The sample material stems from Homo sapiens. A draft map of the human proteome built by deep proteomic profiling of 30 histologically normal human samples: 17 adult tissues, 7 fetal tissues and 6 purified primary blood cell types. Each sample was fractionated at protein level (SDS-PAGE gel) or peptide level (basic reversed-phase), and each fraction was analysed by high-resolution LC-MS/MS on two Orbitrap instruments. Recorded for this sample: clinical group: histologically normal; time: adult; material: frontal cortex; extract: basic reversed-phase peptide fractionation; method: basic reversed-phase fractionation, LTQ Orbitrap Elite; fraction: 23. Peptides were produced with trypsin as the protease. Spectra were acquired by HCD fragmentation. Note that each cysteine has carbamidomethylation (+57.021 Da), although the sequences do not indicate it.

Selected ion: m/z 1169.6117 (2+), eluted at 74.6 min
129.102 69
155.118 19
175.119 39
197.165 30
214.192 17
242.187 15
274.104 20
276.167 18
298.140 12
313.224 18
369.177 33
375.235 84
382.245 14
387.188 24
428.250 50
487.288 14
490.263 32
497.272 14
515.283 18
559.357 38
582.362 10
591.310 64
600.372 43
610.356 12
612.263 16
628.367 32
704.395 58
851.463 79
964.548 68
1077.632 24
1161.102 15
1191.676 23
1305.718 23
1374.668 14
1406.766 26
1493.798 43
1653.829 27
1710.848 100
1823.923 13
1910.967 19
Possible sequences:
1. KIADSIGCSTNNILFLTDVTR - firm, 99%
Modifications: only the fixed ones
Formula: C100H168N28O34S
Calculated monoisotopic mass: 2337.1998 Da
Error: +3.8 ppm
Share of listed intensity explained: 81%
Bonds covered: 19 of 20
Taxon: Homo sapiens
Precursor neutral mass: 2337.209 Da
Residues the ladder does not order: K1-I2
Peak labels:
y1: 175.119
a2: 214.192
b2: 242.187
int. ADS: 274.104
y2: 276.167
b3: 313.224
y3: 375.235
int. IADS: 387.188
b4: 428.250
a5: 487.288
y4: 490.263
b5-H2O: 497.272
b5: 515.283
y5: 591.310
a6: 600.372
b6-H2O: 610.356
b6: 628.367
y6: 704.395
y7: 851.463
y8: 964.548
y9: 1077.632
precursor-NH3 2+: 1161.102
y10: 1191.676
y11: 1305.718
b13: 1374.668
y12: 1406.766
y13: 1493.798
y14: 1653.829
y15: 1710.848
y16: 1823.923
y17: 1910.967